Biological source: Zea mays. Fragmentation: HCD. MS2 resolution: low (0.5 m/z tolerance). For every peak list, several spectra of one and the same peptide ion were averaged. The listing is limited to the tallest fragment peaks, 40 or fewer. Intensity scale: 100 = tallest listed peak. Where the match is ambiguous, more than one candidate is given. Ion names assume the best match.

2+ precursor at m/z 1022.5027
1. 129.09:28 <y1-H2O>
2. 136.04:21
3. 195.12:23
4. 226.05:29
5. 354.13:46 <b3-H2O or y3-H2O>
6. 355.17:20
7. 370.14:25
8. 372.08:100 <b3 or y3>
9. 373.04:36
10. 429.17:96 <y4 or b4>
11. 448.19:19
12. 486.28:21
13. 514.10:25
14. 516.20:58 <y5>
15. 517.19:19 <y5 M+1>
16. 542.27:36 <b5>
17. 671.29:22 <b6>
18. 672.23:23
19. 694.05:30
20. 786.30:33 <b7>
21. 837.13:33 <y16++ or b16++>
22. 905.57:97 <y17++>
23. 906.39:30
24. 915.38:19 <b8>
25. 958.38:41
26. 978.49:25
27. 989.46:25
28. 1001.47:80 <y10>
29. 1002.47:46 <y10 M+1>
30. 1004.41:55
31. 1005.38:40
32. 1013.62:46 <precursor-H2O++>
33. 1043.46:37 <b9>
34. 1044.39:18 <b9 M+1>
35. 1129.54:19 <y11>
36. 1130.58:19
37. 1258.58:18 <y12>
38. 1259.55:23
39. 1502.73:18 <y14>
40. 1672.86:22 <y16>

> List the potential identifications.
1) SFHGIEDEKPTSSISGPQK | 0.99

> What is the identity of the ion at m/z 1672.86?
At m/z 1672.86: y16, corresponding to the last 16 residues (GIEDEKPTSSISGPQK), charge 1+.

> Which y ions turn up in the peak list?
y5, y10, y11, y12, y14, y16 and y17.

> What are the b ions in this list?
b5, b6, b7, b8 and b9.